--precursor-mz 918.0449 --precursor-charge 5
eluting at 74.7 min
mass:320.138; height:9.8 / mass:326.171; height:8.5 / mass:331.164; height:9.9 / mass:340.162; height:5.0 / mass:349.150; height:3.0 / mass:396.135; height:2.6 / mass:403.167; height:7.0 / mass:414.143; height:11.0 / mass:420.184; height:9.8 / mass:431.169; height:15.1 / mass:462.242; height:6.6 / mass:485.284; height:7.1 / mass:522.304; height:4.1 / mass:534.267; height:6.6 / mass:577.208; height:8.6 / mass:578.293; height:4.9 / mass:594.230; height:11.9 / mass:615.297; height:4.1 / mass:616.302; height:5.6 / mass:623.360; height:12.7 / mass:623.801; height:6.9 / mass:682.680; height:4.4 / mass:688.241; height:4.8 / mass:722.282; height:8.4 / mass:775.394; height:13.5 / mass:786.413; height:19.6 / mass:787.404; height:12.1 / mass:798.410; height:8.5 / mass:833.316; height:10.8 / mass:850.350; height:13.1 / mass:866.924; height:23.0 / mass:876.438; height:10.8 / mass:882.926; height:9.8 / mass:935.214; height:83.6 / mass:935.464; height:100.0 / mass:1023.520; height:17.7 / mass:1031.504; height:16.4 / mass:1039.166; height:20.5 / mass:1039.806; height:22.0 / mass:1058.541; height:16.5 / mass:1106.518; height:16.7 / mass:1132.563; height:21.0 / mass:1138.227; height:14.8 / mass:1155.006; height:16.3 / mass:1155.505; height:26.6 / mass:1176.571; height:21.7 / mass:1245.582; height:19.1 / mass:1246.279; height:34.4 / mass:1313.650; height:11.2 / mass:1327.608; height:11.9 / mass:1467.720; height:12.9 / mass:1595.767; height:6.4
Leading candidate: MNGQYQQPLDSLNNDNKYSLFAVVNHQGTLESGHYTSFIR [90%]
Elemental formula: C201H301N57O65S; Calculated monoisotopic mass: 4585.1721 Da; Error: +3.5 ppm; Intensity explained: 35%; Bonds covered: 15 of 39; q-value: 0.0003; Protein match: Ubiquitin carboxyl-terminal hydrolase 22 (Usp22, Q5DU02); Position in protein: 446-485; Species: Mus musculus; Neutral mass: 4585.188 Da; Residues whose order the peaks leave open: M1-Q4, P8-K17, Y18-F21, A22-V24, G28-E31, S32-G33, S37-R40
Peaks accounted for:
326.171 → int. PLD
349.150 → int. GQY
414.143 → b4-NH3
420.184 → int. QYQ
431.169 → b4
462.242 → y7++
522.304 → y4
534.267 → y9++
577.208 → b5-NH3
578.293 → y15+++
594.230 → b5
616.302 → y16+++
623.360 → y5
722.282 → b6
786.413 → y6
798.410 → y14++
833.316 → b7-NH3
850.350 → b7
866.924 → y15++
1058.541 → y19++
1246.279 → y33+++
1313.650 → y23++
1467.720 → y13
1595.767 → y14

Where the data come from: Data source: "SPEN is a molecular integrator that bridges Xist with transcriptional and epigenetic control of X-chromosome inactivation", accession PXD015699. Source species: Mus musculus. Proteins were subjected to digestion with trypsin. Peptides were fragmented with HCD and the spectra were recorded on Q Exactive HF-X.